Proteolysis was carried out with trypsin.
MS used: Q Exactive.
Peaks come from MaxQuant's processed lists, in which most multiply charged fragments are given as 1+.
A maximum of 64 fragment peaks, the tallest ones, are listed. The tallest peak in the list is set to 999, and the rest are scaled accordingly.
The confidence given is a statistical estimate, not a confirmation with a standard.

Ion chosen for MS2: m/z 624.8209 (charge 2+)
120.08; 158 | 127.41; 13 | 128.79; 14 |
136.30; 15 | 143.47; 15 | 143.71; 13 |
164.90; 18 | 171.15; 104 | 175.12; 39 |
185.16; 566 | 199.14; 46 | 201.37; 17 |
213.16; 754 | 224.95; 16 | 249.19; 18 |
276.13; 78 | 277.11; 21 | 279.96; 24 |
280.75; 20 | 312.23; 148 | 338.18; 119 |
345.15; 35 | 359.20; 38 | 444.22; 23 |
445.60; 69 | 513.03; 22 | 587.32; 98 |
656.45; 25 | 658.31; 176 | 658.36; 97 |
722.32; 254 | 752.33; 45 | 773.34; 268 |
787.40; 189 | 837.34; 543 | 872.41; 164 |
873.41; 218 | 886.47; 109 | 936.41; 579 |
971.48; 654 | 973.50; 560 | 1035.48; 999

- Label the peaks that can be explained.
  175.12 is y1 +R | 587.32 is y6 | 658.36 is y7 +A | 787.40 is y8 +E | 886.47 is y9 +V | 973.50 is y10 +S | 276.13 is b2 +FQ | 345.15 is b3-18 | 444.22 is b4-18 | 120.08 is imm(F)

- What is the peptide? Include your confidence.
  FQSVEAAAAAQR
How sure: probable
Could also be: none
Further peaks fit a co-eluting peptide: IVVVDSEM[Oxidation]PSR (2+, m/z 624.32): 213.16 is b2 | 312.23 is b3 | 359.20 is y3 | 722.32 is y6 | 837.34 is y7 | 936.41 is y8 | 1035.48 is y9